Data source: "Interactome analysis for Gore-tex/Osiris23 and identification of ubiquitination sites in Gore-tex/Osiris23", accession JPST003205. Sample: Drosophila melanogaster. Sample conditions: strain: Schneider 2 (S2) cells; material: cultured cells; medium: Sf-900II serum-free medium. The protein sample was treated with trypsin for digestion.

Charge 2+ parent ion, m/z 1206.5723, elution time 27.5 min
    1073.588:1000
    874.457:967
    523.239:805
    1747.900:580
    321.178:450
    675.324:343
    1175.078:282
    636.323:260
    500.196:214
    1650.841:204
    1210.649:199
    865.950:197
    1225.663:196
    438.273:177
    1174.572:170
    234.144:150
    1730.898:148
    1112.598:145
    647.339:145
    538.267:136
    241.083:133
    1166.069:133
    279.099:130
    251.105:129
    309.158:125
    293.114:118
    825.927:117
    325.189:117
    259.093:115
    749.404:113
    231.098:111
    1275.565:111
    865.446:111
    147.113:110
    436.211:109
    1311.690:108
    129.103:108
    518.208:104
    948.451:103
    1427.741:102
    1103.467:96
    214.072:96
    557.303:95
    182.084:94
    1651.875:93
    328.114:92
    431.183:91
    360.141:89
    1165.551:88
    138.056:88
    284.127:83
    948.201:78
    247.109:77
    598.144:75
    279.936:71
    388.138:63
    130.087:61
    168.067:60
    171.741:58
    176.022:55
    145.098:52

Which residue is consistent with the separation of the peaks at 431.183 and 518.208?
The gap comes to 87.025. The residue that fits is serine (S), residue mass 87.032.

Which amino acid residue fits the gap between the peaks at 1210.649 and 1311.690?
Between the peaks lies a gap of 101.041, matching threonine (T), for which the residue mass is 101.048.

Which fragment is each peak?
y1-H2O+ 129.103, y1-NH3+ 130.087, a2+ 145.098, y1+ 147.113, internal TE 231.098, y2+ 234.144, internal EE-H2O 241.083, internal EE 259.093, b3-H2O+ 284.127, internal PPN 309.158, y3+ 321.178, internal PNL 325.189, internal TEE 360.141, b4+ 431.183, y4+ 436.211, internal PNLL 438.273, b5-H2O+ 500.196, b5+ 518.208, y5+ 523.239, internal PPNQT 538.267, y6+ 636.323, y12-H2O++ 647.339, internal PPNQTH 675.324, y7+ 749.404, y15++ 825.927, y16-H2O++ 865.446, y16-NH3++ 865.950, y16++ 874.457, y10+ 1073.588, parent-CH4SO++ 1174.572, parent-CH4SO++ isotope 1175.078, y11+ 1210.649, b12-CH4SO+ 1275.565, y12+ 1311.690, y15+ 1650.841, y16-NH3+ 1730.898, y16+ 1747.900

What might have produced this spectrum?
- ATEESM[Oxidation]PPNQTHPNLLISDSSK [confident, 99%]

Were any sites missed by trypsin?
None.